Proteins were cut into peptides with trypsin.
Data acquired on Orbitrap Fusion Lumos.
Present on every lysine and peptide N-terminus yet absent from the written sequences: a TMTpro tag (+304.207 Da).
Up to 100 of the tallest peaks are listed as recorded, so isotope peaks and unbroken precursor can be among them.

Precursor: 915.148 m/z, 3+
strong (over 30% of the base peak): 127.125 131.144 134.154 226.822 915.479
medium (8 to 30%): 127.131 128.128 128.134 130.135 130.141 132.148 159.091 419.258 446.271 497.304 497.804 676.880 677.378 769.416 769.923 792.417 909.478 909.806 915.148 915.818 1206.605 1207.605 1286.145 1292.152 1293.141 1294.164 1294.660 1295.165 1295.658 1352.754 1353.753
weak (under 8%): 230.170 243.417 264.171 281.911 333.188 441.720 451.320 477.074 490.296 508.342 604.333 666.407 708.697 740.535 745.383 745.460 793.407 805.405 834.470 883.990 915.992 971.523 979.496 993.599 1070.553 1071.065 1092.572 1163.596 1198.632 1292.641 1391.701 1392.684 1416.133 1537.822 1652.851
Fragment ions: y_3 +SAR = 333.188, y_4 +L = 446.271, y_6 +KD = 993.599, y_6²⁺ = 497.304, y_9 +PFD = 1352.754, y_9²⁺ = 676.880, y_11 +GQ = 1537.822, y_11²⁺ = 769.416, y_12 +N[Deamidated] = 1652.851, y_16²⁺ = 1070.553, b_1 +N = 419.258, b_2 +A = 490.296, b_3 +N = 604.333, b_5 +ST = 792.417, b_8 +WLN[Deamidated] = 1206.605, b_10 +GQ = 1391.701, p-NH3³⁺ = 909.478, p³⁺ = 915.148, Imm-W = 159.091, tag reporter = 127.125, tag reporter = 127.131, tag reporter = 128.128, tag reporter = 128.134, tag reporter = 130.135, tag reporter = 130.141, tag reporter = 131.144, tag reporter = 132.148, tag reporter = 134.154, y_6²⁺+i = 497.804, y_9²⁺+i = 677.378, y_11²⁺+i = 769.923, p-NH3³⁺+i = 909.806, b_8+i = 1207.605, y_9+i = 1353.753
Putative peptide: NANSTWLN[Deamidated]GQPFDKDLSAR
Certainty: almost certain
Modifications: deamidation on N8
Explained intensity: 53%
Backbone bonds with an ion: 10 of 18
Neutral mass: 2742.422 Da